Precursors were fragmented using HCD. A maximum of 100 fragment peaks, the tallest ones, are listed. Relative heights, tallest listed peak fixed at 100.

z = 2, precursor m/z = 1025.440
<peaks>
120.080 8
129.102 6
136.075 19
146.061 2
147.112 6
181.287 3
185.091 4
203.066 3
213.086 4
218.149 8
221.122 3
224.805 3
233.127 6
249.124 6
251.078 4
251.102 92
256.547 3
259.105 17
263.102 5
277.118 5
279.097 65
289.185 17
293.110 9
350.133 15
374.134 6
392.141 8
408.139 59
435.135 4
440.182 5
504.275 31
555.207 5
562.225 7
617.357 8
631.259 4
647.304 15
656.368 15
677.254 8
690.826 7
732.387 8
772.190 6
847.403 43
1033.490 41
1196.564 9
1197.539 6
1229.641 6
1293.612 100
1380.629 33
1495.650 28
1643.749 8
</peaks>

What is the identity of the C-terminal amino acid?
Lysine (K).

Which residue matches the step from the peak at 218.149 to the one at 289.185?
Subtraction gives 71.036, which matches the residue mass of alanine (A) (71.037).

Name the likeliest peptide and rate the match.
DYEFDSPYWDDISQAAK - very strong, 99%

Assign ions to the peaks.
1293.612 -> y11 | 251.102 -> a2 | 279.097 -> b2 | 408.139 -> b3 | 847.403 -> y8 | 1033.490 -> y9 | 1380.629 -> y12 | 504.275 -> y5 | 1495.650 -> y13 | 136.075 -> imm. Y | 289.185 -> y3 | 259.105 -> int. EF-H2O | 350.133 -> int. FDS | 647.304 -> y11^2 | 293.110 -> int. YE | 1196.564 -> y10 | 677.254 -> int. PYWDD | 218.149 -> y2 | 120.080 -> imm. F | 732.387 -> y7 | 392.141 -> int. EFD | 617.357 -> y6 | 562.225 -> int. PYWD | 690.826 -> y12^2 | 147.112 -> y1 | 374.134 -> int. EFD-H2O | 249.124 -> int. EF-CO | 129.102 -> y1-H2O | 277.118 -> int. EF | 555.207 -> b4 | 263.102 -> int. FD | 440.182 -> int. YEF | 185.091 -> int. SP | 203.066 -> int. DS